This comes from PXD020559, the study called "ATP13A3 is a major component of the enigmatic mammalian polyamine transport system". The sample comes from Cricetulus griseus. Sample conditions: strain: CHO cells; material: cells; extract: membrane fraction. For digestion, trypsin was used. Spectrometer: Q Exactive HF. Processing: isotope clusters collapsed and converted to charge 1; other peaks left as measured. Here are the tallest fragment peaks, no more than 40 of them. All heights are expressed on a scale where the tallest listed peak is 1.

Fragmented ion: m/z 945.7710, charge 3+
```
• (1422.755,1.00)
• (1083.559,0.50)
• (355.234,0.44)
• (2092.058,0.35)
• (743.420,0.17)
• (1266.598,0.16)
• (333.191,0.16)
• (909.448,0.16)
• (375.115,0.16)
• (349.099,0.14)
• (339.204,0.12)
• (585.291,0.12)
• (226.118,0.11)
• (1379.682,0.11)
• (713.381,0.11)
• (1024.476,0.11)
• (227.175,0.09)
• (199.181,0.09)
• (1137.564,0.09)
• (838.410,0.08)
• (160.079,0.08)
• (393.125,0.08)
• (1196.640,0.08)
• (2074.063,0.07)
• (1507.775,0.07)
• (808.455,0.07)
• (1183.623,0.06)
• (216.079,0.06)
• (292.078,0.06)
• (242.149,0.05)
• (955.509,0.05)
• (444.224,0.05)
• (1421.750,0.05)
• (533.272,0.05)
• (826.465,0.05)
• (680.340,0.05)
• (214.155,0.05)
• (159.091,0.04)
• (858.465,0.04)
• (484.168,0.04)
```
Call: MTC[Carbamidomethyl]MGYPGTTLDKIELDAGTFAEWK (very high, 99%)
PTMs: carbamidomethylation on C3 | Chemical formula: C125H191N29O40S3 | Monoisotopic mass: 2834.2965 Da | Error: -1.9 ppm | Explained intensity: 38% | Bond coverage: 12 of 24 | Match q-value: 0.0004 | Source protein: Alpha-galactosidase (Naga, G3I0F7) | Position in protein: 125-149 | Neutral mass: 2834.291 Da | Residues the ladder does not order: M1-C3, M4-Y6, P7-D12, G19-T20, A22-E23, W24-K25
Explained peaks: 333.191 -> y2, 533.272 -> y4, 680.340 -> y5, 838.410 -> y7, 909.448 -> y8, 1024.476 -> y9, 1137.564 -> y10, 1266.598 -> y11, 1379.682 -> y12, 1507.775 -> y13, 2092.058 -> y19, 393.125 -> b3, 444.224 -> y3-H2O, 2074.063 -> y19-H2O, 375.115 -> b3-H2O, 349.099 -> internal C[Carbamidomethyl]MG, 585.291 -> internal PGTTLD, 159.091 -> imm. W